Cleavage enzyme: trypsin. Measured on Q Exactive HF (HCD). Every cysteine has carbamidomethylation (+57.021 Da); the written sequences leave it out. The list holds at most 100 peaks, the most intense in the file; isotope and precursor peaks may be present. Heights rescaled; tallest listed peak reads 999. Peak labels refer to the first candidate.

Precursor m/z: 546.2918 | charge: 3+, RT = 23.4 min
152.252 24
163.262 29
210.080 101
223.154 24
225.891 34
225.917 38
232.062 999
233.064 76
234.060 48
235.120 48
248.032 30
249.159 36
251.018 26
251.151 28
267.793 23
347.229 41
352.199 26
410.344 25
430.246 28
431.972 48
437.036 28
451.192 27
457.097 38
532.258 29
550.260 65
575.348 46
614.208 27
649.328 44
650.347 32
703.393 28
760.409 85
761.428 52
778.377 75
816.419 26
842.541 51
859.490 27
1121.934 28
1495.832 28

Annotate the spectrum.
{"347.229": "y3", "575.348": "y5", "703.393": "y6", "352.199": "y6 2+", "760.409": "y7", "859.490": "y8", "430.246": "y8 2+", "235.120": "b2", "451.192": "b4", "550.260": "b5", "649.328": "b6", "778.377": "b7", "532.258": "b5-H2O"}

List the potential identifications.
HPSEVVEVGQEVTVK
How sure: 0.99
Next best: none close

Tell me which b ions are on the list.
b2, b4, b5, b6 and b7.